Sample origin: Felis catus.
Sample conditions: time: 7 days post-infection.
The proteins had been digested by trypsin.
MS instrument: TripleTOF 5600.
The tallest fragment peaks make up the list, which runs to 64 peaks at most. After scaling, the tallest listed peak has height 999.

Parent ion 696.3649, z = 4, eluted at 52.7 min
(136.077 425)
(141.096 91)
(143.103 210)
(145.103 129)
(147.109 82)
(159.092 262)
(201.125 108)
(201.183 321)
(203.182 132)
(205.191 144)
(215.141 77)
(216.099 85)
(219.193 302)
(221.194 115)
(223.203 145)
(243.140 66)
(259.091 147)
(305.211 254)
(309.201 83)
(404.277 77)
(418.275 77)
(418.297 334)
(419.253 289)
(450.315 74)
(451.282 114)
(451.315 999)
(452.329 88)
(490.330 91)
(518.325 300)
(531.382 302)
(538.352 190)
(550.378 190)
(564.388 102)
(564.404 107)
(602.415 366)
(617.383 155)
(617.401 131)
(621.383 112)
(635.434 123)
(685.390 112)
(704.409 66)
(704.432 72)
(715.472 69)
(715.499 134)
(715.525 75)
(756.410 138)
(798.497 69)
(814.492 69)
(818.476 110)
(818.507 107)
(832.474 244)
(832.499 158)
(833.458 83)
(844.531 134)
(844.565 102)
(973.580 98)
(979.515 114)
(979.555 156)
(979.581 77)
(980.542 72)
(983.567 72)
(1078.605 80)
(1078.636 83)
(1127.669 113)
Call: [iTRAQ8plex]-NVVSQFVSSMSASADVLAM[Oxidation]SK[iTRAQ8plex]
Conf.: 98%
Calculated mass: 2781.4502 Da
Mass error: -7.1 ppm
Cleavages seen: 11 of 20
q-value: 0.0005
Source protein: Cytochrome b-c1 complex subunit Rieske, mitochondrial (UQCRFS1, A0ABI7W692)
Protein positions: 131-151
Species: Felis catus
Residues whose order the peaks leave open: S8-L17
Peaks accounted for: intact tag (305.21), b1+ (419.25), y1+ (451.32), a2+ (490.33), b2+ (518.33), y2+ (538.35), b3+ (617.40), y3+ (685.39), b4+ (704.43), y4+ (756.41), b5+ (832.47), b6+ (979.56), b7+ (1078.61)